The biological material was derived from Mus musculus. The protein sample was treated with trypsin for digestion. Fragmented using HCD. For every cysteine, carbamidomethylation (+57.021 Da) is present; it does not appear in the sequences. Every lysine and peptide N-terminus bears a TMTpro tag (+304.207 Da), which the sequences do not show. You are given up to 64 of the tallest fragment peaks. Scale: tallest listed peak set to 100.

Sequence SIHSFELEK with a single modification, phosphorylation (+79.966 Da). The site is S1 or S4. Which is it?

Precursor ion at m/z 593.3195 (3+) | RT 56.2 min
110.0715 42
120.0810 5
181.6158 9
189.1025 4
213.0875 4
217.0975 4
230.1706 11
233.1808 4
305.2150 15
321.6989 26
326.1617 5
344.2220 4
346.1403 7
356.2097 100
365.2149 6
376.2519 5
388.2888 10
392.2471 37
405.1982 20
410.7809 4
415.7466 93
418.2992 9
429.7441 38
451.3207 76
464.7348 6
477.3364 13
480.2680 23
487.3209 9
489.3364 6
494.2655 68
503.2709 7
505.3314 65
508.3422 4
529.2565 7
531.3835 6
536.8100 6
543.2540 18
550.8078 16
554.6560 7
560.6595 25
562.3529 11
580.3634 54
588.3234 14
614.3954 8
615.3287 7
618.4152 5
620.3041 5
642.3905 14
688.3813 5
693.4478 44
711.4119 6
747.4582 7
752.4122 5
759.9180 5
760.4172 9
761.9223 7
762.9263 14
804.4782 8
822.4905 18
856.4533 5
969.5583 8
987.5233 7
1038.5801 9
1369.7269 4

For b3++ at 321.6989, b1 at 392.2471 and b2 at 505.3314, S4 gives a match and placement on S1 gives none. The answer is S4, corresponding to SIHS[+79.9663]FELEK.

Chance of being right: 99%
Matched peaks:
110.0715 → H immonium
120.0810 → F immonium
305.2150 → whole tag
321.6989 → b3++
356.2097 → b4-H3PO4++
392.2471 → b1
405.1982 → b4++
429.7441 → b5-H3PO4++
451.3207 → y1
477.3364 → a2
487.3209 → b2-H2O
494.2655 → b6-H3PO4++
505.3314 → b2
543.2540 → b6++
550.8078 → b7-H3PO4++
560.6595 → parent-H3PO4+++
562.3529 → y2-H2O
580.3634 → y2
588.3234 → y7-H3PO4++
614.3954 → a3
615.3287 → b8-H3PO4++
642.3905 → b3
693.4478 → y3
711.4119 → b4-H3PO4
804.4782 → y4-H2O
822.4905 → y4
969.5583 → y5
987.5233 → b6-H3PO4
1038.5801 → y6-H3PO4